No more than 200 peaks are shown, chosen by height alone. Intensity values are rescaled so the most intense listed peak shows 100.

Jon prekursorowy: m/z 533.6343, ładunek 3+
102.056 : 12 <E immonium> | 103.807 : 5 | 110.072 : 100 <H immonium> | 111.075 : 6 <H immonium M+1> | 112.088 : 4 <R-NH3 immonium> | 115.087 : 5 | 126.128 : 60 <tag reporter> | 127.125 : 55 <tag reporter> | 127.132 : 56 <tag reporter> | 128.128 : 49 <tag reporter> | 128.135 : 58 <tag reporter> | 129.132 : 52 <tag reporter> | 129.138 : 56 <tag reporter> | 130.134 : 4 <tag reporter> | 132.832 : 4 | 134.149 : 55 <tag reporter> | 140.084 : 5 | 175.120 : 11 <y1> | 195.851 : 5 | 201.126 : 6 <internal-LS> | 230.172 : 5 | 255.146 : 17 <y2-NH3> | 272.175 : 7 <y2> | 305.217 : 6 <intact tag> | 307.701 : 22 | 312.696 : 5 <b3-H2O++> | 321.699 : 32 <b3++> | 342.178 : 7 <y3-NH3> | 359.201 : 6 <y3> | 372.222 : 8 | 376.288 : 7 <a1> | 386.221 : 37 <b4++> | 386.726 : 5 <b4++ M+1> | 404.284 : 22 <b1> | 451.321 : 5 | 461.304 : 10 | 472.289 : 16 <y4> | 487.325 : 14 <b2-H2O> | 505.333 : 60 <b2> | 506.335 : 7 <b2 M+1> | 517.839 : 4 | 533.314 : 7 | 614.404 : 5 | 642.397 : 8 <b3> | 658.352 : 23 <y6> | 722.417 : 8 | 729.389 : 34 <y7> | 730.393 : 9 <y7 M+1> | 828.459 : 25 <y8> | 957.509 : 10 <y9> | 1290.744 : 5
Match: [TMTpro]-VTHEVAGELSPR (confidence 0.99)
Modified residues: a TMTpro tag on the N-terminus | Theoretical neutral mass: 1597.8749 Da | Cleavages seen: 10 of 11 | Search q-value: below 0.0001 | Source protein: Inactive tyrosine-protein kinase PEAK1 (Peak1, Q69Z38) | Protein positions: 1041-1052 | Organism: Mus musculus | Precursor neutral mass: 1597.881 Da

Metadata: The analysed material came from Mus musculus. Recorded for this sample: material: medial prefrontal cortex. Proteolytic enzyme: trypsin. Acquisition instrument: Orbitrap Fusion Lumos.